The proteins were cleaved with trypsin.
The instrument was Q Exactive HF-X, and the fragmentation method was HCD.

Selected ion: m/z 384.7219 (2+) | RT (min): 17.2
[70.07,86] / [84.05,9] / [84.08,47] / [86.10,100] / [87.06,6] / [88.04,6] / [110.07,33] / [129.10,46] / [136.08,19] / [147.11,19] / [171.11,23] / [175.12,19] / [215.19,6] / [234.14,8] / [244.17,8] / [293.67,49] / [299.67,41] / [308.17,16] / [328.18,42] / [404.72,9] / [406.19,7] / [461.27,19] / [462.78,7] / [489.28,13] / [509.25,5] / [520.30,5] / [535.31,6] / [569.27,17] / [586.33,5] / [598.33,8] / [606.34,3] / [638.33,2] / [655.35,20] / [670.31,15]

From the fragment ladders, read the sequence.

Taking the precursor at m/z 384.7219 with its charge of 2+, we get a neutral mass of 767.429 Da.

Reading the y ions from the C-terminus, with water plus a proton (19.018) as the start:
y1 147.11: +128.09 = K
y2 234.14: +87.03 = S
y4 461.27: +227.13 = a gap (could be A + R, or L/I + N, or Q + V, in either order)
y5 598.33: +137.06 = H
y6 655.35: +57.02 = G
What is left from the last y ion to MH+: 113.09 = L/I

b ions in order from the N-terminus, measured from a proton (1.007):
b2 171.11: +170.10 = a gap (could be A + V, or G + L/I, in either order)
b3 308.17: +137.06 = H

Reading, N- to C-terminus: LGH<gap 227.13>SK (unresolved stretches are given as masses). Mass does not tell L from I, so L stands for either.

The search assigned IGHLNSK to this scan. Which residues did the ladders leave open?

227.13: LN, 227.127 by calculation
The peptide's calculated mass is 767.429 Da.

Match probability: 0.99
Ion assignments: 86.10: imm(L/I) | 84.08: imm(K-NH3) | 129.10: y1-H2O | 328.18: y6++ | 299.67: y5++ | 110.07: imm(H) | 171.11: b2 | 655.35: y6 | 461.27: y4 | 147.11: y1 | 308.17: b3 | 234.14: y2 | 598.33: y5 | 87.06: imm(N)